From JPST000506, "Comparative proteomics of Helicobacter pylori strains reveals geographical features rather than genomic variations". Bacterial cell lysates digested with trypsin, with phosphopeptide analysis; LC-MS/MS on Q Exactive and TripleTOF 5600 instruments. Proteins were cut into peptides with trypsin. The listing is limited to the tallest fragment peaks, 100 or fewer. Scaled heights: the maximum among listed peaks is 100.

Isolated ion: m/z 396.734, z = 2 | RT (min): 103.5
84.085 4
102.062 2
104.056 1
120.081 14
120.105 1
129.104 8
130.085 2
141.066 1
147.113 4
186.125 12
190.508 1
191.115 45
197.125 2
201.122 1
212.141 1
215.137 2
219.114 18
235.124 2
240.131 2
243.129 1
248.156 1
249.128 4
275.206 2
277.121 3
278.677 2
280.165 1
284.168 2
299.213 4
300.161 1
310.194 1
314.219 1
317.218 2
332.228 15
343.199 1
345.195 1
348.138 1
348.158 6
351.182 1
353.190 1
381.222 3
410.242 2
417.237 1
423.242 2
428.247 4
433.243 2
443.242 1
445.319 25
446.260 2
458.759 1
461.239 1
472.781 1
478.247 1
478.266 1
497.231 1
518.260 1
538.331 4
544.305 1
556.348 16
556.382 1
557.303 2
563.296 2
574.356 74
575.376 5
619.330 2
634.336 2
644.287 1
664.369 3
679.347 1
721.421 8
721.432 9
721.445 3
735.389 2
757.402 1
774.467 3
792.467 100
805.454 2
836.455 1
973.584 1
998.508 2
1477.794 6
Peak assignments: 147.11 [y1]; 275.21 [y2]; 332.23 [y3]; 445.32 [y4]; 574.36 [y5]; 721.42 [y6]; 219.11 [b2]; 348.16 [b3]; 461.24 [b4]; 518.26 [b5]; 129.10 [y1-H2O]; 130.09 [y1-NH3]; 314.22 [y3-H2O]; 556.35 [y5-H2O]; 278.68 [y5-H2O²⁺]; 191.12 [a2]; 433.24 [a4]; 792.47 [parent]; 186.13 [int(GK)]; 277.12 [int(FE)]; 428.25 [int(EIGK)]; 120.08 [immonium F]
Top hit: AFEIGKK
ID confidence: 99%
Close rivals: none found
PTMs: none | Chemical formula: C37H61N9O10 | Matched intensity: 76% | Observed mass: 791.453 Da